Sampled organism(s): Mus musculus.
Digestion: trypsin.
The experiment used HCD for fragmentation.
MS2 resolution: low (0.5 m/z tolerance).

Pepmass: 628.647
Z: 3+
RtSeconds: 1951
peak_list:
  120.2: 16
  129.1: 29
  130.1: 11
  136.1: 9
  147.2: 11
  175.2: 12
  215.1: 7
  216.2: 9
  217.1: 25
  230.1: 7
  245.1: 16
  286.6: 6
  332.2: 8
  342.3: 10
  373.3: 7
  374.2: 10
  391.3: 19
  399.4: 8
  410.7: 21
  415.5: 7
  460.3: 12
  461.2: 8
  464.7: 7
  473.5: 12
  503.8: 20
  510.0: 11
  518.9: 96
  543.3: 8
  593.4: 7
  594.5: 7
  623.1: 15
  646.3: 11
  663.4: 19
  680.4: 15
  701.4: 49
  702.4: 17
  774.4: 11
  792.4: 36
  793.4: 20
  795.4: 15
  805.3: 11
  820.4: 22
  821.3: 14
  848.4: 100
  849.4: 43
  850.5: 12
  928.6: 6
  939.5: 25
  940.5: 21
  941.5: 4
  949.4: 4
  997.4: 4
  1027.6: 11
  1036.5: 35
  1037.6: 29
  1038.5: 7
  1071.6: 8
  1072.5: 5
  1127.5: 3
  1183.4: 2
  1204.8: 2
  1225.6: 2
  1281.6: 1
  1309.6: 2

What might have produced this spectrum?
EERQSAFPFESGKPFK, probability 0.99

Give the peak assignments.
Imm-F at 120.2 | y1-H2O at 129.1 | y1 at 147.2 | y6 2+ at 332.2 | y3-H2O at 373.3 | y3-NH3 at 374.2 | y3 at 391.3 | b8 2+ at 473.5 | y9-H2O 2+ at 510.0 | y9 2+ at 518.9 | b4 at 543.3 | y6 at 663.4 | b6 at 701.4 | b6 13C at 702.4 | y7-H2O at 774.4 | y7 at 792.4 | y7 13C at 793.4 | a7 at 820.4 | b7 at 848.4 | b7 13C at 849.4 | y8 at 939.5 | y9 at 1036.5 | y9 13C at 1037.6